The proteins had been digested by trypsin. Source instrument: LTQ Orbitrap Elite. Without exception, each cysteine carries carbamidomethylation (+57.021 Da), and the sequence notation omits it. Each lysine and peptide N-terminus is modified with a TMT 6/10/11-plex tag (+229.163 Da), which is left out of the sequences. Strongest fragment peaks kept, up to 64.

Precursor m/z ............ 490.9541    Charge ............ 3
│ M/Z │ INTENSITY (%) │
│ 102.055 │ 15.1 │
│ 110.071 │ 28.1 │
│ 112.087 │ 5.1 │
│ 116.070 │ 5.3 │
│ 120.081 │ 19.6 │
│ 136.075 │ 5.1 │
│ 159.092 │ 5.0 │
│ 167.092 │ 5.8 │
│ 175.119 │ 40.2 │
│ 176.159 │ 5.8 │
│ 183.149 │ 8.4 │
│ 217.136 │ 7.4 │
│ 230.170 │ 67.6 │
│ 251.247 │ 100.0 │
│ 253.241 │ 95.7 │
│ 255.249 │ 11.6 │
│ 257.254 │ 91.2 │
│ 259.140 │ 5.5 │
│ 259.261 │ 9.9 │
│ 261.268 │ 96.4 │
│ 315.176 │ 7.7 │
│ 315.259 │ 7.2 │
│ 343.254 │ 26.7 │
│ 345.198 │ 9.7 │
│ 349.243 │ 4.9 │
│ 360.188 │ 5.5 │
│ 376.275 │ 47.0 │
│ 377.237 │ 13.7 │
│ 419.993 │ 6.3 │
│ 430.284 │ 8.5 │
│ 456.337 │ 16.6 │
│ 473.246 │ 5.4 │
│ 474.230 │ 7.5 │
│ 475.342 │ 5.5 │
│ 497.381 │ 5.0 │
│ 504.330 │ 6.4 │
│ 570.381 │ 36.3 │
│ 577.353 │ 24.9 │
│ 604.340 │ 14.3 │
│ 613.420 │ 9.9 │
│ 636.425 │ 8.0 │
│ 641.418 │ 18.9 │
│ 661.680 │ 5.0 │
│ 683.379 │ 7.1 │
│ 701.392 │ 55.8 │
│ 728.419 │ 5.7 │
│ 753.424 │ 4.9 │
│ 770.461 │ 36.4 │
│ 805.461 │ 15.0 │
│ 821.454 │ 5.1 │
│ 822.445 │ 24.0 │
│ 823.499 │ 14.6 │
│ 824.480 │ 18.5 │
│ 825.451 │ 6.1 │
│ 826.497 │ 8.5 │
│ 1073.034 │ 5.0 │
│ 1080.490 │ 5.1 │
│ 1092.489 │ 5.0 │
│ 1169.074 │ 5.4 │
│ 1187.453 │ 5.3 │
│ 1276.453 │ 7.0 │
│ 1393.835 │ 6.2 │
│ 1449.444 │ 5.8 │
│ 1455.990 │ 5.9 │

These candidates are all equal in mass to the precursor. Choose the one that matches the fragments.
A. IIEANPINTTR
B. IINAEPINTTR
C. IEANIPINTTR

Best fit: B

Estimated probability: 99%
Annotation:
m/z 175.119: y1+
m/z 604.340: y5+
m/z 701.392: y6+
m/z 343.254: b1+
m/z 456.337: b2+
m/z 570.381: b3+
m/z 641.418: b4+
m/z 770.461: b5+
m/z 259.140: y2-NH3+
m/z 360.188: y3-NH3+
m/z 473.246: y4-H2O+
m/z 474.230: y4-NH3+
m/z 683.379: y6-H2O+
m/z 315.259: a1+
m/z 613.420: a4+
m/z 102.055: imm E
m/z 112.087: imm R-NH3
m/z 230.170: intact tag